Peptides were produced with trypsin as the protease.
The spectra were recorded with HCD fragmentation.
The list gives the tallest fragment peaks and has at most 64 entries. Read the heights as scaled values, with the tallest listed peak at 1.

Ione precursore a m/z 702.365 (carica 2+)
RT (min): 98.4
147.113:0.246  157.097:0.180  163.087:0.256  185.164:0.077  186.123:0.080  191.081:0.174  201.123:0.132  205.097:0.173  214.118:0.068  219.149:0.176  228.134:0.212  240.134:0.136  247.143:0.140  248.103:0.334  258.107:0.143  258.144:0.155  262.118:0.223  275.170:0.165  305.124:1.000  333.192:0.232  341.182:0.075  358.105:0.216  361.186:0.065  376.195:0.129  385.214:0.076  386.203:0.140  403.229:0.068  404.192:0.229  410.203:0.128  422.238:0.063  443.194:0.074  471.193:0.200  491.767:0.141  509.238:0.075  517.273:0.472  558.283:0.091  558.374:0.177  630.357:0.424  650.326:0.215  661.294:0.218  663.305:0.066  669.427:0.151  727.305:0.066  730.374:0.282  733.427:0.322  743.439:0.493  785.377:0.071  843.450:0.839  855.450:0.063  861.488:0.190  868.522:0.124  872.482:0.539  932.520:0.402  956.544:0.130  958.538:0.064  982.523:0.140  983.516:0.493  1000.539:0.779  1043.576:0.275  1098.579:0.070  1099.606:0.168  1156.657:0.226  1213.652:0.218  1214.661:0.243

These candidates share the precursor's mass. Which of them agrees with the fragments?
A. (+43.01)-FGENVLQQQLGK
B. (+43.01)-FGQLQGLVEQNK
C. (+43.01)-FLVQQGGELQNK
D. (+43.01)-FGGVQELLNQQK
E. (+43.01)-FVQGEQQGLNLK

D, namely (+43.01)-FGGVQELLNQQK.

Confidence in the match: high, 99%
Matched peaks:
* 147.113 = y1
* 275.170 = y2
* 403.229 = y3
* 517.273 = y4
* 630.357 = y5
* 743.439 = y6
* 872.482 = y7
* 1000.539 = y8
* 1099.606 = y9
* 1213.652 = y11
* 191.081 = b1
* 248.103 = b2
* 305.124 = b3
* 404.192 = b4
* 661.294 = b6
* 258.144 = y2-NH3
* 386.203 = y3-NH3
* 855.450 = y7-NH3
* 982.523 = y8-H2O
* 983.516 = y8-NH3
* 491.767 = y8-H2O^2
* 163.087 = a1
* 376.195 = a4
* 157.097 = int GV
* 214.118 = int GGV
* 228.134 = int VQ
* 258.107 = int QE
* 1214.661 = y11 isotope